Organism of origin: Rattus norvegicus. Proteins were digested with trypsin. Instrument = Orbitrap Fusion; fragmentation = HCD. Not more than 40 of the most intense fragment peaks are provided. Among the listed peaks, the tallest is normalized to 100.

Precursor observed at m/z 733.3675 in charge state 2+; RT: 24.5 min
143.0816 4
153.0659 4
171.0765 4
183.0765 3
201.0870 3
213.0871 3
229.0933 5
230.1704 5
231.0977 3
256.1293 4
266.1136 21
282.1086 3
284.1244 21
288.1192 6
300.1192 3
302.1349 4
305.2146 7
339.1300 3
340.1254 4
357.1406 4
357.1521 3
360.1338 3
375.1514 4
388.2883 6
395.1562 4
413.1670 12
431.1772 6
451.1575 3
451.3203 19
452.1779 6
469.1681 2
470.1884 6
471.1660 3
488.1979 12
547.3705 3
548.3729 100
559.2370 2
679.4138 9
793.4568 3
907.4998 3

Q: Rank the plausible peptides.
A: (ac)-ASTEGANNMPK(tmtpro)
Match probability: 99%

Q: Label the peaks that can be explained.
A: 183.0765 [b2-H2O] | 201.0870 [b2] | 213.0871 [internal TE-H2O] | 229.0933 [internal NN] | 231.0977 [internal TE] | 284.1244 [b3-H2O] | 288.1192 [internal TEG] | 302.1349 [b3] | 305.2146 [cleaved tag] | 357.1521 [internal GANN] | 360.1338 [internal NNM] | 375.1514 [internal STEG] | 413.1670 [b4-H2O] | 431.1772 [b4] | 451.3203 [y1] | 470.1884 [b5-H2O] | 488.1979 [b5] | 548.3729 [y2] | 559.2370 [b6] | 679.4138 [y3] | 793.4568 [y4] | 907.4998 [y5]